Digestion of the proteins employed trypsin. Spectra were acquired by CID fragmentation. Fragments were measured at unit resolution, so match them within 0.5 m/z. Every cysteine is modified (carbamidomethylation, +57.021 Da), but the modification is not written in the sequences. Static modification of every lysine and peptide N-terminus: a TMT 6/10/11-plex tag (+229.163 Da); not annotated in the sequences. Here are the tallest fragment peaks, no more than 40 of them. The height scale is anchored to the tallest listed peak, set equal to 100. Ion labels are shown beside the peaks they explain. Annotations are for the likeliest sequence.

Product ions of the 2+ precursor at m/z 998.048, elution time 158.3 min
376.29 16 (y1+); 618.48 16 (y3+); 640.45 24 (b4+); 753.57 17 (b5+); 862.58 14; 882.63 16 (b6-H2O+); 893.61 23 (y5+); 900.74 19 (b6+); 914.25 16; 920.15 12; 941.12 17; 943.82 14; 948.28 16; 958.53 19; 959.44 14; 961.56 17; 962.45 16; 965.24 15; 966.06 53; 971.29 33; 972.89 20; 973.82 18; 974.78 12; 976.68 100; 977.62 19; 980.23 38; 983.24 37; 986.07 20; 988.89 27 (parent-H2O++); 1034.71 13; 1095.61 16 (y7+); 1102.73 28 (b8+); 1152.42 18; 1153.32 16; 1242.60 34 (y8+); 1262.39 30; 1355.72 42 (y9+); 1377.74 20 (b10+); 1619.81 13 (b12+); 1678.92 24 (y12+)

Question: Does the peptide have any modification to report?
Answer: None.

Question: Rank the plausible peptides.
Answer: SPLIIFSDCDLEK
Estimated confidence: 99%
Runners-up: none

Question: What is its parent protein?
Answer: Mitochondrial 10-formyltetrahydrofolate dehydrogenase (Aldh1l2, Q8K009), residues 699 to 711.

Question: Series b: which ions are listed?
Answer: b4, b5, b6, b8, b10 and b12.